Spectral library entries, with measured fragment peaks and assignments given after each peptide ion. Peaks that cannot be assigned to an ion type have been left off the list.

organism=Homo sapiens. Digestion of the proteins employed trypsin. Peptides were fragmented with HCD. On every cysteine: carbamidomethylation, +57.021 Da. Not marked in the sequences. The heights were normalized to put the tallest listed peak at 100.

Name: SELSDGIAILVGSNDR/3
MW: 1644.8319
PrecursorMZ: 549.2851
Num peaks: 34
157.096 1 int. VG
175.119 9 y_1
185.165 3 int. LV-CO
189.088 11 a_2
213.160 2 int. LV
217.082 37 b_2
227.175 2 int. IL
290.145 2 y_2
315.155 4 y_6-H2O^2
324.159 12 y_6^2
330.168 8 b_3
373.174 3 int. LSDG
380.702 7 y_7^2
404.188 8 y_3
491.221 18 y_4
531.224 3 y_5-NH3
571.241 7 b_6-H2O
589.243 3 b_6
647.312 100 y_6
674.336 3 a_7
684.322 5 b_7-H2O
702.336 12 b_7
745.377 3 a_8
755.362 12 b_8-H2O
760.394 47 y_7
773.370 44 b_8
858.461 3 a_9
859.458 3 a_9 isotope
868.440 10 b_9-H2O
873.483 11 y_8
886.453 41 b_9
944.514 10 y_9
981.530 4 b_10-H2O
999.541 16 b_10
Conf.: 0.99